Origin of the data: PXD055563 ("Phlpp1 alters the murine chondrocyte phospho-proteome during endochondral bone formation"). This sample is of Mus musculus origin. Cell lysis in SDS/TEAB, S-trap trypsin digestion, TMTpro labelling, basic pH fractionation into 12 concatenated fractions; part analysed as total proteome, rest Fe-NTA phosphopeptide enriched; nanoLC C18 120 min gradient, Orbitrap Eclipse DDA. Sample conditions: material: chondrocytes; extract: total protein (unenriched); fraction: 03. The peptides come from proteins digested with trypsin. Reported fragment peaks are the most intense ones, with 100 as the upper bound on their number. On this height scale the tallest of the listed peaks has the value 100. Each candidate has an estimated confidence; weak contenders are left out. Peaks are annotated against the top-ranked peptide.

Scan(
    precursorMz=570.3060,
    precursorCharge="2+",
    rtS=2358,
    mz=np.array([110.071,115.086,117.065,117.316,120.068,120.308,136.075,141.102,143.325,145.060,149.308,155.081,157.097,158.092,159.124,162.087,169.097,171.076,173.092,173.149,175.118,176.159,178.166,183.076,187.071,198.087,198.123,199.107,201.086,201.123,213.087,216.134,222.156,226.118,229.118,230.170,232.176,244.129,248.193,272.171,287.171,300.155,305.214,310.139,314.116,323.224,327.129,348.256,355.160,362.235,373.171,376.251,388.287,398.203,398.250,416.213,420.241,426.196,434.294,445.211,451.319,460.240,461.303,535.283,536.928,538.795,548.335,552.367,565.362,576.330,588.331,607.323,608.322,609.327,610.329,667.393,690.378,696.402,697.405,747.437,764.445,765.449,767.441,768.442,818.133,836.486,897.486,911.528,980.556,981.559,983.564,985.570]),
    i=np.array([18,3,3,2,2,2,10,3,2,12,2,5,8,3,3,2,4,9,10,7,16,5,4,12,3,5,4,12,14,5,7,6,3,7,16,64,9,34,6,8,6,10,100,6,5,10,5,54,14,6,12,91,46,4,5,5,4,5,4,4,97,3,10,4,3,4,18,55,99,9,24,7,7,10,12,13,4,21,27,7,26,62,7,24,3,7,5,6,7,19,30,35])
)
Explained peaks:
mz,ion
451.32,y1 +K(+304.21)
565.36,y2 +N
696.40,y3 +M
767.44,y4 +A
145.06,b2 +SG
244.13,b3 +V
373.17,b4 +E
434.29,y1-17
548.34,y2-17
226.12,b3-18
355.16,b4-18
426.20,b5-18
117.07,a2
216.13,a3
300.16,internal VEA
305.21,cleaved tag
Peptide candidates:
1) SGVEAMNK(+304.21) (99%)
Modifications: a TMTpro tag on K8
Elemental formula: C41[13C]7H83N11[15N]2O16S
Calculated mass: 1138.5977 Da
Error: -0.2 ppm
Bonds covered: 6 of 7
Protein match: 2,4-dienoyl-CoA reductase [(3E)-enoyl-CoA-producing], mitochondrial (Decr1, Q9CQ62)
Protein positions: 215-222
Species: Mus musculus
Precursor neutral mass: 1138.597 Da
Residues the ladder does not order: S1-G2